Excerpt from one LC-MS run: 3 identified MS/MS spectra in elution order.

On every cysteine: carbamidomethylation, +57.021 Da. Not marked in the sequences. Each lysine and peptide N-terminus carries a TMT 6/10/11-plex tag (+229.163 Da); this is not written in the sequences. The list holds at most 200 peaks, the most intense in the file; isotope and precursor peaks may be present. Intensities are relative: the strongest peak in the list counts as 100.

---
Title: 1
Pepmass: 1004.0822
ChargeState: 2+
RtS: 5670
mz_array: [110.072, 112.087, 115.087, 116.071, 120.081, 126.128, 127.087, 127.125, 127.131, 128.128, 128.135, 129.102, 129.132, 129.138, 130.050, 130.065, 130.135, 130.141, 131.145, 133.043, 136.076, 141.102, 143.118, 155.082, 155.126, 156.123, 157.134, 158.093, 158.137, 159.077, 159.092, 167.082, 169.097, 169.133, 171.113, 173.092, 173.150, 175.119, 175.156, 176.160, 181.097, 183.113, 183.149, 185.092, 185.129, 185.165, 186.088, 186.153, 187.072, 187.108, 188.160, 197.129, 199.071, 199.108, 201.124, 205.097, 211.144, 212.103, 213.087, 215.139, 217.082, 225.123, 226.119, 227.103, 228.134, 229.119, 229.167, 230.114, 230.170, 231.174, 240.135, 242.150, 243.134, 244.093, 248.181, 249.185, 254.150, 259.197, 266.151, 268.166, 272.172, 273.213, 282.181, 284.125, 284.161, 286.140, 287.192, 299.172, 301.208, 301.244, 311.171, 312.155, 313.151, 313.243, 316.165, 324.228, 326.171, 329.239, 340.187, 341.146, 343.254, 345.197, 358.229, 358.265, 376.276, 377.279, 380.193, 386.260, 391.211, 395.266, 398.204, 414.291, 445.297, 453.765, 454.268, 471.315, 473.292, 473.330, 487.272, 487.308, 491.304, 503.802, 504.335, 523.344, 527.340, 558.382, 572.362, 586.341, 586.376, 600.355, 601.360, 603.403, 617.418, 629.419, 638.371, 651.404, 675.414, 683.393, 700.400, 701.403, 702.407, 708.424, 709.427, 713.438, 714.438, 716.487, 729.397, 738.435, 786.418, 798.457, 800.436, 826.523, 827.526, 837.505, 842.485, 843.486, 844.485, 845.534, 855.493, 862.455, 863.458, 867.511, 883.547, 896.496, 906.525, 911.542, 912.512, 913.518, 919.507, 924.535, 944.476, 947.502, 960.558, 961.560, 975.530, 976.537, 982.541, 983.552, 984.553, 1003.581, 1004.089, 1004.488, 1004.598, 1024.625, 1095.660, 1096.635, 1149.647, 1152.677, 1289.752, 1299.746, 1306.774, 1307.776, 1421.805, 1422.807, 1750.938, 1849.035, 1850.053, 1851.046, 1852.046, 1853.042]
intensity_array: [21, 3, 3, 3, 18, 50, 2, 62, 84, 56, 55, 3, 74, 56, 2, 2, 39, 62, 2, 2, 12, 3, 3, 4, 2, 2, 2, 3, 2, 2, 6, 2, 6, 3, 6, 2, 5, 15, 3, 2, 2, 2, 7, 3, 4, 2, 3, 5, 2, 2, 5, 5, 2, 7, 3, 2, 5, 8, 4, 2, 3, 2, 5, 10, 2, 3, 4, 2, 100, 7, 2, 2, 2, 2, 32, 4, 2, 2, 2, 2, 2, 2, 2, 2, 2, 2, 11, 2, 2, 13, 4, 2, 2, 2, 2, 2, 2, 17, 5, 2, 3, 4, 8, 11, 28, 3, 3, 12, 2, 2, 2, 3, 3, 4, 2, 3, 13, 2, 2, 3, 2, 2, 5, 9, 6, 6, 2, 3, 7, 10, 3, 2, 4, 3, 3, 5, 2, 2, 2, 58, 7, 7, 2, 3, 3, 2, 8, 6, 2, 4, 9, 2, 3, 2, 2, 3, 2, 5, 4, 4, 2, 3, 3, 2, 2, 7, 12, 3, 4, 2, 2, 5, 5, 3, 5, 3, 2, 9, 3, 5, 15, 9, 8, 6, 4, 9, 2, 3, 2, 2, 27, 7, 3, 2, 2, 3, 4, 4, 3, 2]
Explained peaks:
Imm-F 120.081
reporter ion 126.128
reporter ion 127.125
reporter ion 127.131
reporter ion 128.128
reporter ion 128.135
reporter ion 129.132
reporter ion 129.138
reporter ion 130.135
reporter ion 130.141
reporter ion 131.145
intact tag 230.170
intact tag M+1 231.174
int(LAG) 242.150
a1 259.197
b1 287.192
int(PIL) 324.228
int(LDP) 326.171
a2 358.265
y1 376.276
y1 M+1 377.279
b2 386.260
int(PILA) 395.266
a3 445.297
b3 473.292
y2 523.344
a4 558.382
b4 586.376
y3 651.404
b5-18 683.393
b5 701.403
b5 M+1 702.407
y4 708.424
y4 M+1 709.427
b6 798.457
y5 855.493
a7 883.547
b7 911.542
y6 912.512
y6 M+1 913.518
y7 983.552
y7 M+1 984.553
precursor^2+ 1004.089
precursor^2+ M+1 1004.598
b8 1024.625
b9 1095.660
y8 1096.635
b10 1152.677
y10-17 1289.752
b11 1299.746
y10 1306.774
y10 M+1 1307.776
y11 1421.805
y11 M+1 1422.807
Putative peptide: GVSLDPILAGFGQFK
Estimated confidence: 0.99
PTMs: only the fixed ones
Explained intensity: 64%
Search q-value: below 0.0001
Source protein: Iron deficiency-induced protein A (idiA, Q31L64)
Residues: 317-331

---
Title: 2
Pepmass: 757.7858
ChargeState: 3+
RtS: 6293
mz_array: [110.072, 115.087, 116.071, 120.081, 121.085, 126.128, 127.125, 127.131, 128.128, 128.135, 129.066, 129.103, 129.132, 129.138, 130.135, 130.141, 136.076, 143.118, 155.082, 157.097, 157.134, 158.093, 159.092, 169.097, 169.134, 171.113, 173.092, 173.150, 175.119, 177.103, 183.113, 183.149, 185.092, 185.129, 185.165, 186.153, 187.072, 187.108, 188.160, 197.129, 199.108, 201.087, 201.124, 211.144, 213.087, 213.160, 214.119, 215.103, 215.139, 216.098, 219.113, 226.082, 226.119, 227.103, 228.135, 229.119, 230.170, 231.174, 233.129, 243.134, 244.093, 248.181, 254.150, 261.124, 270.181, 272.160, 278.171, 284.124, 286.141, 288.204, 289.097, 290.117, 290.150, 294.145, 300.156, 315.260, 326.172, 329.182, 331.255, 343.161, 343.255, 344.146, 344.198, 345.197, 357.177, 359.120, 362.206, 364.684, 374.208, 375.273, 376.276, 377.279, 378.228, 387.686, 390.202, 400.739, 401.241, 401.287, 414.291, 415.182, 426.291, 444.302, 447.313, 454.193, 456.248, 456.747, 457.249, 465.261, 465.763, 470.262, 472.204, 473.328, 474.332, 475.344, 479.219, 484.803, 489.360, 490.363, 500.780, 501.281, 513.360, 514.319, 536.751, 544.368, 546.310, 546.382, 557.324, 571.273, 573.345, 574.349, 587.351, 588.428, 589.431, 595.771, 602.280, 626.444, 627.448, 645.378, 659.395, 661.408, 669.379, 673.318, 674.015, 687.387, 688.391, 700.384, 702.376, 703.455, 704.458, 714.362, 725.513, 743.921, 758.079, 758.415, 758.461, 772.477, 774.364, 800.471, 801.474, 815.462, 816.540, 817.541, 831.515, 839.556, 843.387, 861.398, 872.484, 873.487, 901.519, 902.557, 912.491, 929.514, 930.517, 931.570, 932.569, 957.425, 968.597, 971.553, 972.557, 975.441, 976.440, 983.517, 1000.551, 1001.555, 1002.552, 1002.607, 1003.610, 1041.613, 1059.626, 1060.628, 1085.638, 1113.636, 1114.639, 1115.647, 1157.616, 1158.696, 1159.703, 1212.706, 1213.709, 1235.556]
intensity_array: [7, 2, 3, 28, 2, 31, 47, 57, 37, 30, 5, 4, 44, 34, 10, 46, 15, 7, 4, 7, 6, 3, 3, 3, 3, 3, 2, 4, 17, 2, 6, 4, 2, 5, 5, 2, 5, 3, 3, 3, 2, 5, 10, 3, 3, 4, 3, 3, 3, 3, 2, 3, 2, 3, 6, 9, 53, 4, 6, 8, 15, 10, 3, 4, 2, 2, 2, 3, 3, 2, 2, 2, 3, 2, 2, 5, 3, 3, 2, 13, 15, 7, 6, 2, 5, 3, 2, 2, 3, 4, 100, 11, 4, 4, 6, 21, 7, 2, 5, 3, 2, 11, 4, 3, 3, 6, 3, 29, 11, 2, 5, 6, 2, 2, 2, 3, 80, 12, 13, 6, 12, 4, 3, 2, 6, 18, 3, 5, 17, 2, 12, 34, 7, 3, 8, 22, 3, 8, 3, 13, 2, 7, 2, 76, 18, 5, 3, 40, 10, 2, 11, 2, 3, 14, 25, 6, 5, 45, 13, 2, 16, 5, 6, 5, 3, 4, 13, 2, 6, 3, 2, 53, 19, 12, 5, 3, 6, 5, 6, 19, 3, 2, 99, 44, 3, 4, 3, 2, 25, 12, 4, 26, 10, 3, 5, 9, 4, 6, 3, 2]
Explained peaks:
reporter ion 126.128
reporter ion 127.125
reporter ion 127.131
reporter ion 128.128
reporter ion 128.135
int(GA) 129.066
int(VG-28) 129.103
reporter ion 129.132
reporter ion 129.138
reporter ion 130.135
reporter ion 130.141
int(VG) 157.097
int(AI-28) 157.134
int(EA-28) 173.092
int(AI) 185.129
int(IV-28) 185.165
int(AD) 187.072
int(DV-28) 187.108
int(EA) 201.087
int(DL-28) 201.124
int(IV) 213.160
int(DV) 215.103
int(LE-28) 215.139
int(EN-28) 216.098
int(EN-18) 226.082
int(NL) 228.135
int(DL) 229.119
intact tag 230.170
intact tag M+1 231.174
int(LE) 243.134
int(EN) 244.093
int(IVG) 270.181
int(ADL) 300.156
a1 315.260
int(VGAD) 343.161
b1 343.255
int(DLD) 344.146
int(ENL) 357.177
y1 376.276
y1 M+1 377.279
int(ADLD) 415.182
b2-18 426.291
b2 444.302
y2 489.360
y2 M+1 490.363
b3 573.345
b3 M+1 574.349
y3 588.428
y3 M+1 589.431
a4 659.395
b4-18 669.379
b4 687.387
b4 M+1 688.391
y4 703.455
y4 M+1 704.458
a5 772.477
b5 800.471
b5 M+1 801.474
y5 816.540
y5 M+1 817.541
a6 901.519
b6-17 912.491
b6 929.514
b6 M+1 930.517
y6 931.570
y6 M+1 932.569
a7 972.557
b7-17 983.517
b7 1000.551
b7 M+1 1001.555
b7 M+2 1002.552
y7 1002.607
y7 M+1 1003.610
y8-18 1041.613
y8 1059.626
y8 M+1 1060.628
a8 1085.638
b8 1113.636
b8 M+1 1114.639
b8 M+2 1115.647
y9 1158.696
y9 M+1 1159.703
b9 1212.706
b9 M+1 1213.709
Putative peptide: ITENLEAIVGADLDVLK
Estimated confidence: 0.90
PTMs: only the fixed ones
Explained intensity: 69%
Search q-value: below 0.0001
Source protein: Chloramphenicol O-acetyltransferase (Synpcc7942_0704, Q31QD3)
Residues: 191-207
Probably co-isolated: CPDATSNPYLAFAAM(+15.99)LCAGIDGIK, charge 4, m/z 758.39; its peaks: y3 546.382, b3 602.280, y4 661.408, b4 673.318, b5 774.364, y6 831.515, b6 861.398, y7 902.557, b7 975.441, b9 1235.556

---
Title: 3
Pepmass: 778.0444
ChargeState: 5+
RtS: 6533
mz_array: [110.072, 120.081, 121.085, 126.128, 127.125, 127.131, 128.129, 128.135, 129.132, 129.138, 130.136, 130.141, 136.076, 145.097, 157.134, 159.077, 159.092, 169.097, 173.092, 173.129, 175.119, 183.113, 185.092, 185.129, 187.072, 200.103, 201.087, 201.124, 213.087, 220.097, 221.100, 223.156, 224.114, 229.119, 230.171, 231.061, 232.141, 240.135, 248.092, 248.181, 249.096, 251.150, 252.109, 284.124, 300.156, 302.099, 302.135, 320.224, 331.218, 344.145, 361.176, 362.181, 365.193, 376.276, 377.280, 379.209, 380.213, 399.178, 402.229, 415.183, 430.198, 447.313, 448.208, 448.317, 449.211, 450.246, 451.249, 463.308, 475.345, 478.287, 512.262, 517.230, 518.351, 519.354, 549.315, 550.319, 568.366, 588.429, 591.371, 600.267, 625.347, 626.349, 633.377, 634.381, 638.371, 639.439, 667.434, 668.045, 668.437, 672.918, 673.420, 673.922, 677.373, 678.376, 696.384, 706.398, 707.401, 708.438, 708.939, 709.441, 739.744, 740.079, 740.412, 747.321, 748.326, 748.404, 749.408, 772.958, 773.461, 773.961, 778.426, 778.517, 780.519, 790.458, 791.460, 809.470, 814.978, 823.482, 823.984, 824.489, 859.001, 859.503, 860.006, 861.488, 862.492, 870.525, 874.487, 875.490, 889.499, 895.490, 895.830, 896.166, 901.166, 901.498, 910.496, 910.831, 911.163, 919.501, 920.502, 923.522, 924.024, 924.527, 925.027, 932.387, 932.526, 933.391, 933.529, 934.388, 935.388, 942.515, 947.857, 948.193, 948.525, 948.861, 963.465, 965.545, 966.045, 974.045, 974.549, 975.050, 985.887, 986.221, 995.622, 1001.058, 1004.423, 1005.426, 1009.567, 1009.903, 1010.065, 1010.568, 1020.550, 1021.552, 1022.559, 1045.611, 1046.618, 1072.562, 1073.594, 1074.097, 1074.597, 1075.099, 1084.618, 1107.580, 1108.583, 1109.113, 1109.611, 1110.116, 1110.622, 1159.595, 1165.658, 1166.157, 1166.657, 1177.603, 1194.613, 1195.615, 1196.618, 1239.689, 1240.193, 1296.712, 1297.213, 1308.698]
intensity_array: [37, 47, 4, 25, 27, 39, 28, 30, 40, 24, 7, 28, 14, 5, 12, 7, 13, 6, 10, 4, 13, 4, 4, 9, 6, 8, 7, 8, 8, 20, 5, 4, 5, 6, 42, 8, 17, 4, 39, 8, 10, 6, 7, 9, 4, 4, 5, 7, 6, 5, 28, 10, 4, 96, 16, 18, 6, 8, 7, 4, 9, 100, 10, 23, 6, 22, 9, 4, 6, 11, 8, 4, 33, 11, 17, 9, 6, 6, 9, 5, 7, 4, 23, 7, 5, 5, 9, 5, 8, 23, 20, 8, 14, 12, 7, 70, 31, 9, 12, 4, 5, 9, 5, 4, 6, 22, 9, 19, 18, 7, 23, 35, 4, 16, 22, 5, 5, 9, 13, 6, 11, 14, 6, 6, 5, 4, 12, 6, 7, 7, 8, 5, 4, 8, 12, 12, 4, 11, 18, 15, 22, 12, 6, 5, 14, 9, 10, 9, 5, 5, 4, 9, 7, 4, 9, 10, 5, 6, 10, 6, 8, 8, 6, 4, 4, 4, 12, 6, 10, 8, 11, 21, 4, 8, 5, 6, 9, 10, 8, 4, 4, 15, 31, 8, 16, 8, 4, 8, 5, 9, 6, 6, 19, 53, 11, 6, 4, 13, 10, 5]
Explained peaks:
Imm-H 110.072
Imm-F 120.081
Imm-F M+1 121.085
reporter ion 126.128
reporter ion 127.125
reporter ion 127.131
reporter ion 128.129
reporter ion 128.135
reporter ion 129.132
reporter ion 129.138
reporter ion 130.136
reporter ion 130.141
int(TA-28) 145.097
int(AL-28) 157.134
int(DA-28) 159.077
int(PA) 169.097
int(TA) 173.092
int(DP-28) 185.092
int(AL) 185.129
int(DA) 187.072
int(AQ) 200.103
int(AE) 201.087
int(LD-28) 201.124
int(DP) 213.087
int(HL-28) 223.156
int(NH-28) 224.114
int(LD) 229.119
intact tag 230.171
int(DD) 231.061
int(HL) 251.150
int(NH) 252.109
int(DPA) 284.124
int(ALD) 300.156
int(DDA) 302.099
int(AET) 302.135
b1 331.218
int(LDD) 344.145
int(NHL) 365.193
y1 376.276
y1 M+1 377.280
int(FNH) 399.178
int(ALDD) 415.183
y2 447.313
y2 M+1 448.317
b2 478.287
int(LFNH) 512.262
y3 518.351
y3 M+1 519.354
b3 591.371
y4 633.377
y4 M+1 634.381
int(PALK) 639.439
b8^2+ 672.918
b8^2+ M+1 673.420
b8^2+ M+2 673.922
b4 706.398
b4 M+1 707.401
b9^2+ 708.438
b9^2+ M+1 708.939
b9^2+ M+2 709.441
y5 748.404
y5 M+1 749.408
b10^2+ 772.958
b10^2+ M+1 773.461
b10^2+ M+2 773.961
b11^2+ 823.482
b11^2+ M+1 823.984
b11^2+ M+2 824.489
b12^2+ 859.001
b12^2+ M+1 859.503
b12^2+ M+2 860.006
y6 861.488
y6 M+1 862.492
b6 874.487
b6 M+1 875.490
b13^2+ 923.522
b13^2+ M+1 924.024
b13^2+ M+2 924.527
b13^2+ M+3 925.027
y7 932.526
y7 M+1 933.529
b22^3+ 947.857
b22^3+ M+1 948.193
b22^3+ M+2 948.525
b22^3+ M+3 948.861
b14^2+ 974.045
b14^2+ M+1 974.549
b14^2+ M+2 975.050
b15-17^2+ 1001.058
b15^2+ 1009.567
b15^2+ M+1 1010.065
b15^2+ M+2 1010.568
y8 1045.611
y8 M+1 1046.618
b16^2+ 1073.594
b16^2+ M+1 1074.097
b16^2+ M+2 1074.597
b16^2+ M+3 1075.099
b17^2+ 1109.113
b17^2+ M+1 1109.611
b17^2+ M+2 1110.116
b17^2+ M+3 1110.622
b18^2+ 1165.658
b18^2+ M+1 1166.157
b18^2+ M+2 1166.657
Putative peptide: TFLDPALKAETAETAQALFNHLIALDDAAK
Estimated confidence: 0.90
PTMs: only the fixed ones
Explained intensity: 61%
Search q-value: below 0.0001
Source protein: Photosystem II protein PsbQ (Synpcc7942_1678, Q31ML1)
Residues: 123-152

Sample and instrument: The biological source of the sample is Synechococcus elongatus PCC 7942 = FACHB-805. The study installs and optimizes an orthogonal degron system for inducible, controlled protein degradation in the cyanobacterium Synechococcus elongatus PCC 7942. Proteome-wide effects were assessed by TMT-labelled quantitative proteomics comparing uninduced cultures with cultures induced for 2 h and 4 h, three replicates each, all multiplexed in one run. Acetone precipitation, TFE-assisted reduction/alkylation, trypsin/LysC digestion, C18 StageTip cleanup, TMT labelling and pooling; nanoLC C18 125-min gradient on Q Exactive HF-X, top-15 HCD DDA. Experimental condition: strain: PCC 7942; method: TMT labelling, nanoLC-MS/MS Q Exactive HF-X, HCD DDA; mixed conditions: uninduced, 2 h induced, 4 h induced degron system (3 replicates each). Cleavage enzyme: trypsin.